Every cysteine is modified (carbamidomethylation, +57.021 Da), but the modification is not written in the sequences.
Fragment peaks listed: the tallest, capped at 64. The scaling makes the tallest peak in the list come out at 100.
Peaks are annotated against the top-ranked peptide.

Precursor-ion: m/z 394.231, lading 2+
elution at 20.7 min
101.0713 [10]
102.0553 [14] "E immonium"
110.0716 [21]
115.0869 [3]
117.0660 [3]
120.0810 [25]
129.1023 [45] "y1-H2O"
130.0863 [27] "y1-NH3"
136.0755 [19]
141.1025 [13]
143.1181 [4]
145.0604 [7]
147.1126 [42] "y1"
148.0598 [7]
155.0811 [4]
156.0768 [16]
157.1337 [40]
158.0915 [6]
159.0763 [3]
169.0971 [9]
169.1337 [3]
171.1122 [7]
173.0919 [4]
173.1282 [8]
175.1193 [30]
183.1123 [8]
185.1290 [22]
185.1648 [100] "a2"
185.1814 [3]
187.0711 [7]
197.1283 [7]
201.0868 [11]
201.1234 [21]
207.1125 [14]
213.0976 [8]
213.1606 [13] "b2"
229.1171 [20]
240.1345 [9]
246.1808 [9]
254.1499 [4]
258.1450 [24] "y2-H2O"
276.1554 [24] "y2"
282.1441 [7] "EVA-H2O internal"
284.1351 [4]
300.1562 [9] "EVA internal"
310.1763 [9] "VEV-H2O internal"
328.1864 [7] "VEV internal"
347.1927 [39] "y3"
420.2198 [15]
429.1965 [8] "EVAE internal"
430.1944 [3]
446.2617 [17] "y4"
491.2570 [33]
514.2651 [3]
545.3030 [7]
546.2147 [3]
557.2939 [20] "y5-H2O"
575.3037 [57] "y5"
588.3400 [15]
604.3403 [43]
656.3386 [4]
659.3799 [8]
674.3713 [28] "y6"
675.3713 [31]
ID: LVEVAEK
Estimated confidence: 99%
Modified residues: none; Formula: C35H62N8O12; Explained intensity: 47%; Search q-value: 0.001; Protein: Argininosuccinate synthase (argG, A0AAP7TA94); Position in protein: 102-108; Species: Bacillus amyloliquefaciens; Neutral mass: 786.447 Da; Order not shown by the fragments: none

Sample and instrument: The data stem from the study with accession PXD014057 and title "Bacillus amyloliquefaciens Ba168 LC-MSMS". The sample material stems from Bacillus amyloliquefaciens. The sample: strain: Ba168 (CGMCC 6462); material: culture supernatant proteins; medium: inorganic nitrogen medium (glucose, ammonium sulfate); time: 72 h; extract: ammonium sulfate precipitate, tryptic digest. Proteins were subjected to digestion with trypsin. Note that the instrument was Q Exactive.